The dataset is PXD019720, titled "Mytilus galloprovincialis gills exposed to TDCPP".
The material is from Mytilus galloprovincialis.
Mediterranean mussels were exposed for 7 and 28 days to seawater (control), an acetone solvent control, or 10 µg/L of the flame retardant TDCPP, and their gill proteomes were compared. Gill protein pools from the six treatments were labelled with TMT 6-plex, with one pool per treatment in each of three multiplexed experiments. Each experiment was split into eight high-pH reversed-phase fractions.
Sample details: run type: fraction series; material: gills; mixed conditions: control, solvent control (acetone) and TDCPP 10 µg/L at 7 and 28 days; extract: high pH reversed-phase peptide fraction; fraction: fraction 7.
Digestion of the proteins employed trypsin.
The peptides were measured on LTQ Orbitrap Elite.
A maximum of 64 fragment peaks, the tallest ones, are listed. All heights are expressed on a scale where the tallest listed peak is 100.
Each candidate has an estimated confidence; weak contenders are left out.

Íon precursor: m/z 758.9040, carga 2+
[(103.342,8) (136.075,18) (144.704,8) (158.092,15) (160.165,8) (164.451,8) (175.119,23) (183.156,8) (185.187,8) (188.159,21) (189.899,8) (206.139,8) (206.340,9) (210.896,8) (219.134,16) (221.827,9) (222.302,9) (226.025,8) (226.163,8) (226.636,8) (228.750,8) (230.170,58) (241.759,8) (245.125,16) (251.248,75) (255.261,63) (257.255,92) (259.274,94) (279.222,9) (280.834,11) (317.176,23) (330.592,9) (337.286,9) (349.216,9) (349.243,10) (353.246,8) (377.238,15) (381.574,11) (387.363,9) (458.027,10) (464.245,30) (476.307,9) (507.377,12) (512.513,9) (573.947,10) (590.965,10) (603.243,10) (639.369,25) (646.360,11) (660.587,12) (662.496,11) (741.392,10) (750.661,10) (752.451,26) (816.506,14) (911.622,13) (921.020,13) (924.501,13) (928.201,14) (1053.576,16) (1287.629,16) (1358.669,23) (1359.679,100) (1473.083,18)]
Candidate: (tmt)-FVYIWDTTSR
Match confidence: 0.99
Theoretical neutral mass: 1515.7925 Da
Error: +0.6 ppm
Bonds covered: 6 of 9
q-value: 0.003
Protein's organism: Mytilus galloprovincialis
Measured neutral mass: 1515.793 Da
Order not shown by the fragments: W5-D6, T7-S9
Assignments: imm. Y 136.08, y1-NH3 158.09, y1 175.12, cleaved tag 230.17, y2-NH3 245.13, a1 349.24, b1 377.24, y4 464.25, b2 476.31, b3 639.37, b4 752.45